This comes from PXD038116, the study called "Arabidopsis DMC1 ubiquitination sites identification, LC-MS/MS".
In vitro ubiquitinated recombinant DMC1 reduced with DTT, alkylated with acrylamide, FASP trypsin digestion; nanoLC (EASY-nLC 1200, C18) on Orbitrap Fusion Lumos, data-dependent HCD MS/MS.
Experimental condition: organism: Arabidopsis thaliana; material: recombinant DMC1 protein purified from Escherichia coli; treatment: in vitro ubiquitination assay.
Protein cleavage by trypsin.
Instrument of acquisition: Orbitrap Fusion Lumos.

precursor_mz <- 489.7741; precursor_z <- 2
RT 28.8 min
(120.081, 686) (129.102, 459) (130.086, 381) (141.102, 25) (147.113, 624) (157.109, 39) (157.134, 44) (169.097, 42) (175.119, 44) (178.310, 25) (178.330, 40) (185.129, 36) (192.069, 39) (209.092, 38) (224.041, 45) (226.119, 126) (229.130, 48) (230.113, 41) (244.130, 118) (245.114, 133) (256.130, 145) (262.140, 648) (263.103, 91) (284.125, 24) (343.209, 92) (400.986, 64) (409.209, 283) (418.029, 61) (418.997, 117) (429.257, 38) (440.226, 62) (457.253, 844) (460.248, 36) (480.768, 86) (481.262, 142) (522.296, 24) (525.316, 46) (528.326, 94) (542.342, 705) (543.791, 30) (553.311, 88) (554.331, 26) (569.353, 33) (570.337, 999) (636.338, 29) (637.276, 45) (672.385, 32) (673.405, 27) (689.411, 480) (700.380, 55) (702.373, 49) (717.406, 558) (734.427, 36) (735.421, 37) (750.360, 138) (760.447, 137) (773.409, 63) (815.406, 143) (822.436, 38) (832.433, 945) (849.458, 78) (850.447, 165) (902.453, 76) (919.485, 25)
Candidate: RSVNIFDK - near certain
Chemical formula: C43H71N13O13
Theoretical neutral mass: 977.5294 Da
Error: +4.3 ppm
Share of listed intensity explained: 80%
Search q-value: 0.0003
Observed mass: 977.534 Da
Annotated peaks:
mz,ion
120.08,F immonium
129.10,y(1)-18
130.09,y(1)-17
147.11,y(1)
229.13,b(4)^2
244.13,y(2)-18
245.11,y(2)-17
262.14,y(2)
263.10,FD internal
343.21,b(3)
409.21,y(3)
429.26,a(4)
440.23,b(4)-17
457.25,b(4)
480.77,prec-18^2
481.26,prec-17^2
522.30,y(4)
542.34,a(5)
553.31,b(5)-17
570.34,b(5)
636.34,y(5)
689.41,a(6)
700.38,b(6)-17
717.41,b(6)
815.41,b(7)-17
822.44,y(7)
832.43,b(7)